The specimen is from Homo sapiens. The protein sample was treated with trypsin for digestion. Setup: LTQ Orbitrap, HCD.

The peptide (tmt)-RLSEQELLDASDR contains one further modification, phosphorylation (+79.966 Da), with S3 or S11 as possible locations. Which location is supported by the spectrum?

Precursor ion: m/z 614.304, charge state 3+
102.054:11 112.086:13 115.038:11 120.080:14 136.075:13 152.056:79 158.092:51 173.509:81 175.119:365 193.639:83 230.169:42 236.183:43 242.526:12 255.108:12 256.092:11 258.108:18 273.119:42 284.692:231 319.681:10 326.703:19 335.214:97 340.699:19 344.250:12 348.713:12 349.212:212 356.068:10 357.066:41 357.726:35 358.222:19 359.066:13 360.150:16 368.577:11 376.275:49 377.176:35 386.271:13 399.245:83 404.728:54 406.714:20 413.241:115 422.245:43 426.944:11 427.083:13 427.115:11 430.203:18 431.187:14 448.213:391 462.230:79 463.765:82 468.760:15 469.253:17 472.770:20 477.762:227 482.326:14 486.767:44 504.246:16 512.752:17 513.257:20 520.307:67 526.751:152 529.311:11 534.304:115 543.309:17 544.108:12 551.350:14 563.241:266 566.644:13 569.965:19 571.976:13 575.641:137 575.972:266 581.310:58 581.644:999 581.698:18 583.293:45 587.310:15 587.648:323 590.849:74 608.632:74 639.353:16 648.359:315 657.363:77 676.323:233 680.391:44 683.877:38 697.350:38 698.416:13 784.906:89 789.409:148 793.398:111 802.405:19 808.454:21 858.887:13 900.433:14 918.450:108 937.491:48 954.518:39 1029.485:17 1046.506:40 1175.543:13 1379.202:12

Assigned site S3: (tmt)-RLS(ph)EQELLDASDR. Agreement with y4 at 448.213, y5 at 563.241 and y6 at 676.323 is found for S3 but not for S11.

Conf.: confident, 99%
Assigned peaks:
y1 +R	175.119
y3 +SD	377.176
y4 +A	448.213
y5 +D	563.241
y6 +L	676.323
y7 +L	789.409
y8 +E	918.450
y9 +Q	1046.506
y10 +E	1175.543
b1 +(tmt)-R	386.271
b1^2+	193.639
b5^2+	462.230
b6^2+ +E	526.751
b7^2+ +L	583.293
b9^2+ +LD	697.350
y1-NH3	158.092
y2-NH3	273.119
y3-NH3	360.150
y4-H2O	430.203
y4-NH3	431.187
y8-H2O	900.433
y9-NH3	1029.485
b2-NH3	482.326
b3-H3PO4^2+	284.692
b4-H3PO4^2+	349.212
b5-H3PO4^2+	413.241
b6-H3PO4	954.518
b6-H3PO4^2+	477.762
b7-H3PO4^2+	534.304
b8-H3PO4^2+	590.849
b9-H3PO4^2+	648.359
b10-H3PO4^2+	683.877
b12-H3PO4^2+	784.906
precursor-H3PO4^3+	581.644
precursor-NH3^3+	608.632
int EQ	258.108
E immonium	102.054
R-NH3 immonium	112.086
tag ion	230.169